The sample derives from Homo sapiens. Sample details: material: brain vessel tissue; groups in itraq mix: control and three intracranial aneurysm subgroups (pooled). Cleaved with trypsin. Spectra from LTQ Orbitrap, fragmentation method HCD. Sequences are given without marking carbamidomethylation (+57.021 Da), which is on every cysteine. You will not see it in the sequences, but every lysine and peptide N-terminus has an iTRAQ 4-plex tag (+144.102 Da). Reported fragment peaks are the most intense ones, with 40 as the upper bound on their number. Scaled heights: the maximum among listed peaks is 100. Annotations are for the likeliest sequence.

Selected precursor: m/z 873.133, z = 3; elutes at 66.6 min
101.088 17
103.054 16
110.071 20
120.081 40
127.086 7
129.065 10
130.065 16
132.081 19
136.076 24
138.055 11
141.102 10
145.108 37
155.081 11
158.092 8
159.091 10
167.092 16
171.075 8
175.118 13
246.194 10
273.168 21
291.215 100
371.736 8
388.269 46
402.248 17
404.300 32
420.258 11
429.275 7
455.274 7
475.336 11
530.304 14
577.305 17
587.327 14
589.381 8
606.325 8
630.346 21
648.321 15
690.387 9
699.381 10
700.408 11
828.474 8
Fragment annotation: 291.215: y1 +K; 404.300: y2 +L; 475.336: y3 +A; 589.381: y4 +N; 530.304: y8 2+; 630.346: y10 2+ +AE; 273.168: b1 +Q; 587.327: b4 +ISN; 700.408: b5 +L; 828.474: b6 +Q; 455.274: b3-H2O; 145.108: cleaved tag
First choice: QISNLQQSISDAEQRGENALK
Certainty: 99%
Other candidates: none
PTMs: only the fixed ones
Molecular formula: C103[13C]6H185N33[15N]2O39
Matched intensity: 41%
Bond coverage: 10 of 20
Source protein: Keratin, type II cytoskeletal 1 (KRT1, P04264)
Residues: 418-438
Measured neutral mass: 2616.377 Da
Residues the ladder does not order: I2-N4, Q7-D11, A12-E13, Q14-E17